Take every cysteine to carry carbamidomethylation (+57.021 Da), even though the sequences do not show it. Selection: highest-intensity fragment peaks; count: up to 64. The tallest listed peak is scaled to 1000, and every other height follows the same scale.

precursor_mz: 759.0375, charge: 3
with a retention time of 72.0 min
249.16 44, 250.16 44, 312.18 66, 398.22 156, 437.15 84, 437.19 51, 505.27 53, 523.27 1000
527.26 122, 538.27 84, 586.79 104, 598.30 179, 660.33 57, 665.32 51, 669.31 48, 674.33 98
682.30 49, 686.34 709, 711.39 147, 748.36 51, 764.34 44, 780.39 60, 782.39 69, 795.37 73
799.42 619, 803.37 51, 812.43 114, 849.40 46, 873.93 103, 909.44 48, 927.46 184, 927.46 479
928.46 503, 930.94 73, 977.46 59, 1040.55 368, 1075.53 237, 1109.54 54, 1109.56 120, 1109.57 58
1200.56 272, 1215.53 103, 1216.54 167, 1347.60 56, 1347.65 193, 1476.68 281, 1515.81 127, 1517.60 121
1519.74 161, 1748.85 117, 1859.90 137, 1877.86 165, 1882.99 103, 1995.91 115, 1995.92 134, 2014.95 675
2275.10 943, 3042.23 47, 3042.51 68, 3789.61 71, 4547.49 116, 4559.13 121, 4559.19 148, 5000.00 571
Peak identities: 780.39 y8; 927.46 y9; 1040.55 y10; 1200.56 y11; 1075.53 b10; 538.27 b10^2+; 748.36 b13^2+; 909.44 y9-18; 2275.10 parent
Peptide matches:
* SALSCVTLDKCLFALGGYDGK (confidence 60%)
* something unlisted (confidence 40%)

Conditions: The material is from Adineta vaga. The sample: material: whole animal soluble protein extract. Peptides were generated by digestion with trypsin. Mass spectrometer: timsTOF Pro.